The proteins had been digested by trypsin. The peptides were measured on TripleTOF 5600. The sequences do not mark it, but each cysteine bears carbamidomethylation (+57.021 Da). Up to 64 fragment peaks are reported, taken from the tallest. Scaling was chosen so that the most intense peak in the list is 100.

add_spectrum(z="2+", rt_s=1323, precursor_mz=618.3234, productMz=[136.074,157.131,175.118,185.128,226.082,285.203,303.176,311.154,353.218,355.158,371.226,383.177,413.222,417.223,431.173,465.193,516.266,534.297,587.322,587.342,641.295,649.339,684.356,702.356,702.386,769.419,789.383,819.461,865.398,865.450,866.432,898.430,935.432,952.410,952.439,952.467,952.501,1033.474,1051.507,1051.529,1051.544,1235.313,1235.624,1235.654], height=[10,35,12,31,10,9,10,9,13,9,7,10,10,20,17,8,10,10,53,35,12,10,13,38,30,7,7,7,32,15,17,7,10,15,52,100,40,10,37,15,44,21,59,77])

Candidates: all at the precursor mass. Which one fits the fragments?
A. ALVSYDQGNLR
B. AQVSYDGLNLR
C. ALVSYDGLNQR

Option C. Matched b and y ion counts: 8 for A, 1 for B and 10 for C.

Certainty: very strong
Marked peaks: 175.118 = y1, 303.176 = y2, 417.223 = y3, 587.322 = y5, 702.356 = y6, 865.398 = y7, 952.439 = y8, 1051.507 = y9, 185.128 = b2, 371.226 = b4, 534.297 = b5, 684.356 = y6-H2O, 935.432 = y8-NH3, 353.218 = b4-H2O, 157.131 = a2, 1235.624 = precursor, 465.193 = int. VSYD, 136.074 = immonium Y